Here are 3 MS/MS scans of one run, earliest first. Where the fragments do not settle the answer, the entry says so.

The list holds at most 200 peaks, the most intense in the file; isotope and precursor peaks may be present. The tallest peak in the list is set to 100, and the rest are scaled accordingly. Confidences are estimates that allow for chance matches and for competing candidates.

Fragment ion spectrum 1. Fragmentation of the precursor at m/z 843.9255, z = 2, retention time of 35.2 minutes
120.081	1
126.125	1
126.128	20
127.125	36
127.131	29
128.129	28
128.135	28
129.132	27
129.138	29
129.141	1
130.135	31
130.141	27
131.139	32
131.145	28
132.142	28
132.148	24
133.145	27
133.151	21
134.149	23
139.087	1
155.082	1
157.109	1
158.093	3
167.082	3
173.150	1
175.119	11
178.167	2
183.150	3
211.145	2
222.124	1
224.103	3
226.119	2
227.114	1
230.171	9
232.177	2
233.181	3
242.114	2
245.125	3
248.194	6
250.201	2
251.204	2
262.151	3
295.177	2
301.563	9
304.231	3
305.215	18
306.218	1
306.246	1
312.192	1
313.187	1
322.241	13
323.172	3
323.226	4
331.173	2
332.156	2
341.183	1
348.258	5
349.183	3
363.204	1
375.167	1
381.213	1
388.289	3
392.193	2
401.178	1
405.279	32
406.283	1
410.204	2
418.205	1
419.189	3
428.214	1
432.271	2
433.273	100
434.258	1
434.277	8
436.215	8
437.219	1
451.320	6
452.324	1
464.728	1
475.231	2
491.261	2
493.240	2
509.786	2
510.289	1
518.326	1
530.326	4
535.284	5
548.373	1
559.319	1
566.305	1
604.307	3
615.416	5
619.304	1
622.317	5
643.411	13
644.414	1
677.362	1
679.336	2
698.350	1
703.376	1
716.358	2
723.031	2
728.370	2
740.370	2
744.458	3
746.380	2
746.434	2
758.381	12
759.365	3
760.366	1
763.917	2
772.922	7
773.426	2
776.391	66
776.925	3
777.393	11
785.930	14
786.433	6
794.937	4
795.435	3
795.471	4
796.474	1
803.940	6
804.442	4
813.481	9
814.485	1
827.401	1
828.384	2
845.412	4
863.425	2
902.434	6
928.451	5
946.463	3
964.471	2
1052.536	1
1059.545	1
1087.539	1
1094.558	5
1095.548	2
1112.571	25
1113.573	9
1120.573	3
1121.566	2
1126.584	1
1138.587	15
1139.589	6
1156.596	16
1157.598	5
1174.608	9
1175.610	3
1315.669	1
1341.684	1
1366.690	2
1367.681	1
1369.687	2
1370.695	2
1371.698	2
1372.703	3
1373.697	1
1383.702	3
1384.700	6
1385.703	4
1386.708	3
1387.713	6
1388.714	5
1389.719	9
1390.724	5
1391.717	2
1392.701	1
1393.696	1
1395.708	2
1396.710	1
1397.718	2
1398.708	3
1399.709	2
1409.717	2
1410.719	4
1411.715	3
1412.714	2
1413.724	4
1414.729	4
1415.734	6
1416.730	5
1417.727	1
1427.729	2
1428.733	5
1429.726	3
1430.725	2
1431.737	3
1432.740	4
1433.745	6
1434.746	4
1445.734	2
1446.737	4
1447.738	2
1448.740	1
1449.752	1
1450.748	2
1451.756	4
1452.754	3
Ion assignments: {"126.125": "reporter", "126.128": "reporter", "127.125": "reporter", "127.131": "reporter", "128.129": "reporter", "128.135": "reporter", "129.132": "reporter", "129.138": "reporter", "129.141": "reporter", "130.135": "reporter", "130.141": "reporter", "131.139": "reporter", "131.145": "reporter", "132.142": "reporter", "132.148": "reporter", "133.145": "reporter", "133.151": "reporter", "134.149": "reporter", "155.082": "int(PG)", "157.109": "y1-H2O", "158.093": "y1-NH3", "175.119": "y1", "183.150": "int(PL-CO)", "211.145": "int(PL)", "224.103": "int(PGS-H2O)", "242.114": "int(PGS)", "245.125": "y2-NH3", "262.151": "y2", "305.215": "whole tag", "306.218": "whole tag 13C", "312.192": "int(PLT)", "331.173": "y3-H2O", "332.156": "y3-NH3", "341.183": "int(PGSV)", "349.183": "y3", "405.279": "a1", "406.283": "a1 13C", "418.205": "y4-H2O", "419.189": "y4-NH3", "428.214": "int(PGSVS)", "433.273": "b1", "434.277": "b1 13C", "436.215": "y4", "437.219": "y4 13C", "530.326": "b2", "535.284": "y5", "604.307": "y6-H2O", "615.416": "a3", "622.317": "y6", "643.411": "b3", "644.414": "b3 13C", "679.336": "y7", "744.458": "b4", "758.381": "y8-H2O", "759.365": "y8-NH3", "760.366": "y8-NH3 13C", "776.391": "y8", "777.393": "y8 13C", "794.937": "precursor-H3PO4++", "795.435": "precursor-H3PO4++ 13C", "813.481": "b5-H3PO4", "814.485": "b5-H3PO4 13C", "946.463": "y10-H3PO4", "1059.545": "y11-H3PO4", "1156.596": "y12-H3PO4", "1157.598": "y12-H3PO4 13C"}
Rank 1: [TMTpro]-QPLTS[Phospho]PGSVSSSR
Confidence: very likely, 90%
Other contenders: [TMTpro]-QPLT[Phospho]SPGSVSSSR - long shot, 5%
Same sequence; the site is what is uncertain.
Bonds covered: 12 of 12; From protein: Dematin (Dmtn, Q9WV69); Residues whose order the peaks leave open: none

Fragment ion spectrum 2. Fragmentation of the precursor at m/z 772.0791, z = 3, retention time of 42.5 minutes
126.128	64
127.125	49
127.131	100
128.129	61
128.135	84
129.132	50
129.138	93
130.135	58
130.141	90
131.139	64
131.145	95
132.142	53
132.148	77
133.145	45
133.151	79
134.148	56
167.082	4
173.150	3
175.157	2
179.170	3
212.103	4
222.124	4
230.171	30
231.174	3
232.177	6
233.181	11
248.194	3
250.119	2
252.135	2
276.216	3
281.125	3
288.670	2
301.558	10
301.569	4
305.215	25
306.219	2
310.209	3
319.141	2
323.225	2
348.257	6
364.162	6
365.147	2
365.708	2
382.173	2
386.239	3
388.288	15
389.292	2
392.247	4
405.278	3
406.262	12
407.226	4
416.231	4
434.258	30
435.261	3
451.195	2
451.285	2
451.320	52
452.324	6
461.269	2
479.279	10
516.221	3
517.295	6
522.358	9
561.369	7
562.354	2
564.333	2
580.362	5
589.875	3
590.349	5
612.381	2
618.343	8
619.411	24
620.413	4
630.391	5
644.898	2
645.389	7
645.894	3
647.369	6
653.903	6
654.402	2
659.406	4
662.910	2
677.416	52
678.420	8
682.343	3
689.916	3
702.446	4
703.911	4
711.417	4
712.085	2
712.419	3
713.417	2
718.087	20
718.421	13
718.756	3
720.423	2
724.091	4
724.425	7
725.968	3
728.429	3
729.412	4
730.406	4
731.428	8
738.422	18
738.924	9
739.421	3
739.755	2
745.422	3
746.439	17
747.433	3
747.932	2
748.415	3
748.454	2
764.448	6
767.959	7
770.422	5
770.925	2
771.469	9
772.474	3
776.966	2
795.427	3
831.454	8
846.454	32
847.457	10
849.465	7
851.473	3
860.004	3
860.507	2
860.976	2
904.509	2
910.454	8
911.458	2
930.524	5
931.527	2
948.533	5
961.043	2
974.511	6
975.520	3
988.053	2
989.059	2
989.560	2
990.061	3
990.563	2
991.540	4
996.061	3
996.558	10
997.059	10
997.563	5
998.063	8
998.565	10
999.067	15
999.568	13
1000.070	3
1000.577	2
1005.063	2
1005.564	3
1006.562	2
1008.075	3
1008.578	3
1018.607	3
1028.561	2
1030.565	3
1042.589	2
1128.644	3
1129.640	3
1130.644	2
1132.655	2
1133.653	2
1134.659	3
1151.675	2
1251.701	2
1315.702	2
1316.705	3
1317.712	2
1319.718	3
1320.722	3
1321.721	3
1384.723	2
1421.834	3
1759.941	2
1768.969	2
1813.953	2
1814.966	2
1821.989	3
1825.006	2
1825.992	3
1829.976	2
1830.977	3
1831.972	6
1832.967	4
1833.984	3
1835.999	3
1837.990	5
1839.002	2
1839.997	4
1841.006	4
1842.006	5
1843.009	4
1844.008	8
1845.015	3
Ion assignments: {"126.128": "reporter", "127.125": "reporter", "127.131": "reporter", "128.129": "reporter", "128.135": "reporter", "129.132": "reporter", "129.138": "reporter", "130.135": "reporter", "130.141": "reporter", "131.139": "reporter", "131.145": "reporter", "132.142": "reporter", "132.148": "reporter", "133.145": "reporter", "133.151": "reporter", "134.148": "reporter", "305.215": "whole tag", "306.219": "whole tag 13C", "406.262": "a1", "434.258": "b1", "435.261": "b1 13C", "451.320": "y1", "452.324": "y1 13C", "517.295": "b2-CH4SO", "562.354": "y2-H2O", "580.362": "y2", "589.875": "y5-H3PO4++", "618.343": "b3-CH4SO", "653.903": "y6-H3PO4++", "654.402": "y6-H3PO4++ 13C", "659.406": "y3-H2O", "677.416": "y3", "678.420": "y3 13C", "682.343": "b3", "711.417": "y7-H3PO4++", "731.428": "b4-CH4SO", "746.439": "y4-H3PO4", "767.959": "y8-H3PO4++", "770.422": "b8-H3PO4++", "770.925": "b8-H3PO4++ 13C", "795.427": "b4", "846.454": "b5-CH4SO", "847.457": "b5-CH4SO 13C", "910.454": "b5", "911.458": "b5 13C", "974.511": "b6-CH4SO", "975.520": "b6-CH4SO 13C", "1421.834": "y7-H3PO4"}
Rank 1: [TMTpro]-EM[Oxidation]TLDQK[TMTpro]S[Phospho]PEK[TMTpro]
Confidence: near certain, 99%
Other contenders: -
Bonds covered: 7 of 10; From protein: Microtubule-associated protein 1A (Map1a, Q9QYR6); Residues whose order the peaks leave open: M2-T3, Q6-S8

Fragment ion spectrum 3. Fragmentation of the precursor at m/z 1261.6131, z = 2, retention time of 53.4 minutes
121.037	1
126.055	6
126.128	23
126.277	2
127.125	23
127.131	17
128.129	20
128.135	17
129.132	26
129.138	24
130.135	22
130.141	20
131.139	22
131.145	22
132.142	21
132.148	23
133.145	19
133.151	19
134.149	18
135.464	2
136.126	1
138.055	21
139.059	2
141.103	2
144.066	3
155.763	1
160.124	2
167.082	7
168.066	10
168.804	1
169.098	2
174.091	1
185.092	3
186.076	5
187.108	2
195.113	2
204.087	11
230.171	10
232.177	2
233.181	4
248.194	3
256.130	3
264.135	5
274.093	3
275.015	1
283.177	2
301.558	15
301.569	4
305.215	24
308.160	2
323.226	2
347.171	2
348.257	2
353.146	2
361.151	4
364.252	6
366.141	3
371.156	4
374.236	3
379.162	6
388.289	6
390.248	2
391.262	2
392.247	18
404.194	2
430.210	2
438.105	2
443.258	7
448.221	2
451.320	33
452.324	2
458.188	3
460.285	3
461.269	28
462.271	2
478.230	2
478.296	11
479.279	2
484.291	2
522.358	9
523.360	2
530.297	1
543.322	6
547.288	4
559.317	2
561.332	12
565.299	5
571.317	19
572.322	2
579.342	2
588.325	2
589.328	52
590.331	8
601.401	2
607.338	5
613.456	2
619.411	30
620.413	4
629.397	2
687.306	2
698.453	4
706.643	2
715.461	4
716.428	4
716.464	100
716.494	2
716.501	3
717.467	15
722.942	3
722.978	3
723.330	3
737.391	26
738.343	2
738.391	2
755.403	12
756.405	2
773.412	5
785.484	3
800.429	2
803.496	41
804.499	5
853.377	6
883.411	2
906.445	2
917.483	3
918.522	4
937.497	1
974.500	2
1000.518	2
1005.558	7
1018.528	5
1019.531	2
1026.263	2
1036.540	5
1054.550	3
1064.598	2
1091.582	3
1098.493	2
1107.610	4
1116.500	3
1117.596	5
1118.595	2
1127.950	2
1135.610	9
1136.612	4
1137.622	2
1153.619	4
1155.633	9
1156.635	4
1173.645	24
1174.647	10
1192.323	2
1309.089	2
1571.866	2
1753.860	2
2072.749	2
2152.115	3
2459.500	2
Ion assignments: {"126.128": "reporter", "127.125": "reporter", "127.131": "reporter", "128.129": "reporter", "128.135": "reporter", "129.132": "reporter", "129.138": "reporter", "130.135": "reporter", "130.141": "reporter", "131.139": "reporter", "131.145": "reporter", "132.142": "reporter", "132.148": "reporter", "133.145": "reporter", "133.151": "reporter", "134.149": "reporter", "141.103": "int(PA-CO)", "167.082": "int(SP-H2O)", "169.098": "int(PA)", "185.092": "int(SP)", "195.113": "int(PP)", "256.130": "int(PAS)", "305.215": "whole tag", "364.252": "a1", "371.156": "int(PASD)", "392.247": "b1", "451.320": "y1", "452.324": "y1 13C", "458.188": "int(PASDS)", "461.269": "b2-H2O", "462.271": "b2-H2O 13C", "479.279": "b2", "522.358": "y2", "523.360": "y2 13C", "579.342": "a3", "589.328": "b3-H2O", "590.331": "b3-H2O 13C", "601.401": "y3-H2O", "607.338": "b3", "619.411": "y3", "620.413": "y3 13C", "698.453": "y4-H2O", "716.464": "y4", "717.467": "y4 13C", "773.412": "b5-H3PO4", "785.484": "y5-H2O", "803.496": "y5", "804.499": "y5 13C", "853.377": "b5-H2O", "918.522": "y6", "1005.558": "y7", "1155.633": "y9-H2O", "1156.635": "y9-H2O 13C", "1173.645": "y9", "1174.647": "y9 13C"}
Rank 1: [TMTpro]-SSQPS[Phospho]PTT[Phospho]VPASDSPPAK[TMTpro]
Confidence: toss-up, 50%
Other contenders: [TMTpro]-SSQPS[Phospho]PT[Phospho]TVPASDSPPAK[TMTpro] - long shot, 20%; [TMTpro]-SS[Phospho]QPS[Phospho]PTTVPASDSPPAK[TMTpro] - long shot, 10%; [TMTpro]-SS[Phospho]QPSPTT[Phospho]VPASDSPPAK[TMTpro] - long shot, 10%
Same sequence; the site is what is uncertain.
From protein: MAP7 domain-containing protein 1 (Map7d1, A2AJI0)

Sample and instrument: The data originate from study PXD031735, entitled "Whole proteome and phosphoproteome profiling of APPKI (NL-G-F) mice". Material from Mus musculus was analysed. Brain proteome and phosphoproteome of APP knock-in (NL-G-F) mice were profiled with TMT labelling and compared with wild type controls to understand molecular changes in amyloid pathology. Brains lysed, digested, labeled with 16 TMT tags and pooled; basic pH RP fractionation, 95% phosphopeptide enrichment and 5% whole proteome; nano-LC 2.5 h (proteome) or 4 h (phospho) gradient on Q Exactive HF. The enzyme used for digestion was trypsin. MS2 spectra: HCD, acquired on Q Exactive HF.